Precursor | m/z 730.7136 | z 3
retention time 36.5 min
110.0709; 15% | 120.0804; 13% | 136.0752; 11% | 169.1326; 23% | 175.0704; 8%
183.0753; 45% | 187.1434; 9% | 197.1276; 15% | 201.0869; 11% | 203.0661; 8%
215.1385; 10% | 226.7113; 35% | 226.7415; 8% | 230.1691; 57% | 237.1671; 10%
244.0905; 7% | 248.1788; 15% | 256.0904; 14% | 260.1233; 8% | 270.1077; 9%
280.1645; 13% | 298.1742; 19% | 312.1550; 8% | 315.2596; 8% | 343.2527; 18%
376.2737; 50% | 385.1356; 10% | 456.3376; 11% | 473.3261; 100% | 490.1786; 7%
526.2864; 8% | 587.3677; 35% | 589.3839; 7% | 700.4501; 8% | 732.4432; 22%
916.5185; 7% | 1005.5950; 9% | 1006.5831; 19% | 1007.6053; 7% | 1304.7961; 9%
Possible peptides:
  (ac)-SASDSTSSLPVTLDSINPK(tmt) (confidence 90%)
Elemental formula: C90[13C]4H157N22[15N]O36
Calculated mass: 2189.1266 Da
Mass error: -3.5 ppm
Matched intensity: 66%
Precursor neutral mass: 2189.119 Da
Order not fixed by the main ion series: S1-A2, S3-S5, T6-S15
Identified fragments:
* 169.1326 = int. PV-CO
* 175.0704 = int. SS
* 183.0753 = b(2)-H2O
* 187.1434 = int. TL-CO
* 197.1276 = int. PV
* 201.0869 = b(2)
* 203.0661 = int. SD
* 215.1385 = int. TL
* 230.1691 = intact tag
* 237.1671 = y(2)^2
* 260.1233 = a(3)
* 270.1077 = b(3)-H2O
* 280.1645 = int. SLP-H2O
* 298.1742 = int. SLP
* 376.2737 = y(1)
* 385.1356 = b(4)-H2O
* 473.3261 = y(2)
* 490.1786 = b(5)
* 526.2864 = int. PVTLD
* 587.3677 = y(3)
* 700.4501 = y(4)

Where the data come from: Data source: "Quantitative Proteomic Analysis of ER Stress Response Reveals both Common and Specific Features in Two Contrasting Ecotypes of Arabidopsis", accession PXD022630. The biological source of the sample is Arabidopsis thaliana. Sample conditions: material: whole seedlings. Digestion: trypsin. Fragmentation: HCD; instrument: Q Exactive.